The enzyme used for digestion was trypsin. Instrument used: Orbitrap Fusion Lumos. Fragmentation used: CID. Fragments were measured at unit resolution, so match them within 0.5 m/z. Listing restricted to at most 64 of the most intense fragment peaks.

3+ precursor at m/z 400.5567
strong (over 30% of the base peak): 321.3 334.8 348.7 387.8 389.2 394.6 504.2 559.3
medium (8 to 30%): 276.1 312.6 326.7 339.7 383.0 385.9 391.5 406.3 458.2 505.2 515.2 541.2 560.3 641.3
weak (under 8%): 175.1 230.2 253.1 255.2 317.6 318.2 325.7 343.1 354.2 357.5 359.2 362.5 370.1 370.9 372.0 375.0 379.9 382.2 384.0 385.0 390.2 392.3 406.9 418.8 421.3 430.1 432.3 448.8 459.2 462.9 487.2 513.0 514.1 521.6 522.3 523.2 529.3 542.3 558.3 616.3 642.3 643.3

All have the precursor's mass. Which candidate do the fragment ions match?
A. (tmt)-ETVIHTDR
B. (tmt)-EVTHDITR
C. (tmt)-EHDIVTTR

(tmt)-EVTHDITR, option B.

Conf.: high
Peak assignments: 175.1 [y1]; 276.1 [y2]; 389.2 [y3]; 504.2 [y4]; 641.3 [y5]; 321.3 [y5(2+)]; 421.3 [y7(2+)]; 359.2 [b1]; 458.2 [b2]; 559.3 [b3]; 348.7 [b4(2+)]; 406.3 [b5(2+)]; 541.2 [b3-18]; 339.7 [b4-18(2+)]; 394.6 [precursor-18(3+)]; 390.2 [y3 13C]; 459.2 [b2 13C]; 505.2 [y4 13C]; 542.3 [b3-18 13C]; 560.3 [b3 13C]